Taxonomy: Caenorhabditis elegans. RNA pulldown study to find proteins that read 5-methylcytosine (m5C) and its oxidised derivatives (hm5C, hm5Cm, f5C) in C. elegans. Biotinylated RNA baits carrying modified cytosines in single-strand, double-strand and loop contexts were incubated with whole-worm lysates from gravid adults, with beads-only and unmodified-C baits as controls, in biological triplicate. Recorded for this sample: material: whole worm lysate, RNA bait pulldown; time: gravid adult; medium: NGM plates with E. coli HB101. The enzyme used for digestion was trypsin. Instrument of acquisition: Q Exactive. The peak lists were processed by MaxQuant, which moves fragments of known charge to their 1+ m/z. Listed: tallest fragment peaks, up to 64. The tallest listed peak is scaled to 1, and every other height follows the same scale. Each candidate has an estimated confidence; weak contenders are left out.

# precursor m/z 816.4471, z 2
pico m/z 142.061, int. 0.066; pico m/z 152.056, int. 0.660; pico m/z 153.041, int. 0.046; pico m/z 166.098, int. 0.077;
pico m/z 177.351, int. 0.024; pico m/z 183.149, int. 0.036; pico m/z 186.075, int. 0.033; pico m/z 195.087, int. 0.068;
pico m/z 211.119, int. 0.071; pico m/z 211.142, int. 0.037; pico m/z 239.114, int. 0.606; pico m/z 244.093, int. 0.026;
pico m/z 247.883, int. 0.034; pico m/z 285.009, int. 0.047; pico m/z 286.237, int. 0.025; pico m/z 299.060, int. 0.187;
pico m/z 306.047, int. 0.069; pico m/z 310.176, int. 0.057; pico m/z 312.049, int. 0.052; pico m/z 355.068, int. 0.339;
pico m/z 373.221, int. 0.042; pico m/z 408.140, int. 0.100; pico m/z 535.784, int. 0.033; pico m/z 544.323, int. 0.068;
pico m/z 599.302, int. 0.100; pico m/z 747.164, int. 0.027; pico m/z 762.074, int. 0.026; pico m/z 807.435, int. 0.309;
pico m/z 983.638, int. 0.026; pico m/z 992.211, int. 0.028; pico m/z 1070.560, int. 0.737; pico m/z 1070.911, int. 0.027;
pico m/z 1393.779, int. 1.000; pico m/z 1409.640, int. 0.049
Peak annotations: 373.221 (y3 +PTR) | 1070.560 (y11) | 535.784 (y11²⁺) | 1393.779 (y14 +PIL) | 239.114 (b2 +HT) | 544.323 (b5-H2O) | 211.119 (a2) | 807.435 (precursor-H2O²⁺) | 183.149 (internal PI-CO) | 211.142 (internal PI)
Matches:
1) HTPILPAGASTNVPTR	about even